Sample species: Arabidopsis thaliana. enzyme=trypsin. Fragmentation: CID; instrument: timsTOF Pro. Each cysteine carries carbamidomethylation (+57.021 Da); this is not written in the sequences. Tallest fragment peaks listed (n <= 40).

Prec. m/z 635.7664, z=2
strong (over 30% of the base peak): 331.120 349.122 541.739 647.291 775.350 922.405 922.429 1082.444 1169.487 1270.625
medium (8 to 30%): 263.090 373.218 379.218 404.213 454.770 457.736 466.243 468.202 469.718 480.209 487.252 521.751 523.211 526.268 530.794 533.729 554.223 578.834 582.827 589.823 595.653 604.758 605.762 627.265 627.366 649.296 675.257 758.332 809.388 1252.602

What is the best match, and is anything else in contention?
TSCFQCNEPK
ID confidence: almost certain

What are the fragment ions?
| m/z | ion |
|---|---|
| 349.122 | b3 |
| 373.218 | y3 |
| 487.252 | y4 |
| 627.265 | p-NH3 2+ |
| 647.291 | y5 |
| 758.332 | y6-NH3 |
| 775.350 | y6 |
| 922.429 | y7 |
| 1082.444 | y8 |
| 1169.487 | y9 |

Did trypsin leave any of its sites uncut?
Missed sites: 0.

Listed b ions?
b3.